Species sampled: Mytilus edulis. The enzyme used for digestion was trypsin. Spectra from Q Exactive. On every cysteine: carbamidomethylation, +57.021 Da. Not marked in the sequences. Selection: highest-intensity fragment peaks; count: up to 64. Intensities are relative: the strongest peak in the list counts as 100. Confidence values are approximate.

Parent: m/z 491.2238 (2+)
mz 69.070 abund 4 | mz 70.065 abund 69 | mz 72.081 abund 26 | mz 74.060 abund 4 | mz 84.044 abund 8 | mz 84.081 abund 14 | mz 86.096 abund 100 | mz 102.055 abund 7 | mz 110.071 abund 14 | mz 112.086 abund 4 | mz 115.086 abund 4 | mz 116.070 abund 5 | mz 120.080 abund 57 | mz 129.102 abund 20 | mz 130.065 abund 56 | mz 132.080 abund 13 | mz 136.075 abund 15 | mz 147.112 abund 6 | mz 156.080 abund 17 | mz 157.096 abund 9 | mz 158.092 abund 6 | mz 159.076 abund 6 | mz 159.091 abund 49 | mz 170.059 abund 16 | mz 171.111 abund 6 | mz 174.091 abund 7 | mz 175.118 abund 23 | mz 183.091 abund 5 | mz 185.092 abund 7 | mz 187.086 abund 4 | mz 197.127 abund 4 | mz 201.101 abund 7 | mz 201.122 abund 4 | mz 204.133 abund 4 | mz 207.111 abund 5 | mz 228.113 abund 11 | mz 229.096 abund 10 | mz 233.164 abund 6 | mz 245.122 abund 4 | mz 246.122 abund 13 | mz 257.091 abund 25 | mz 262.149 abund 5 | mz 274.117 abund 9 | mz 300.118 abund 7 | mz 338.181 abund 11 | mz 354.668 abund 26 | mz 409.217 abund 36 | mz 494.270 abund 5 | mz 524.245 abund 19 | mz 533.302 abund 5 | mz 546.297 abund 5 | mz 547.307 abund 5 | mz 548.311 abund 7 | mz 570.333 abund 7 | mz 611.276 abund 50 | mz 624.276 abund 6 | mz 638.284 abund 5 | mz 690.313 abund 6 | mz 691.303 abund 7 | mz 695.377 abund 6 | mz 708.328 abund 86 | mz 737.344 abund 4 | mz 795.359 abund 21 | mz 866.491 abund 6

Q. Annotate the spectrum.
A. 70.065 imm. P, 112.086 imm. R-NH3, 120.080 imm. F, 157.096 internal SP-CO, 158.092 y1-NH3, 159.091 imm. W, 175.118 y1, 185.092 internal SP, 245.122 y2-NH3, 246.122 a2, 262.149 y2, 274.117 b2, 300.118 internal PSD, 354.668 y6^2, 409.217 y3, 524.245 y4, 611.276 y5, 690.313 y6-H2O, 691.303 y6-NH3, 708.328 y6, 795.359 y7

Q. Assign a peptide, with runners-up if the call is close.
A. {"WSPSDFSR": 0.99}

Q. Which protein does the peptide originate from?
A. Kynurenine/alpha-aminoadipate aminotransferase, mitochondrial (MEDL_25957, A0A8S3RZ12), residues 178 to 185.

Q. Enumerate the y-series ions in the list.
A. y1, y2, y3, y4, y5, y6 and y7.

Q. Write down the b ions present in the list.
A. b2.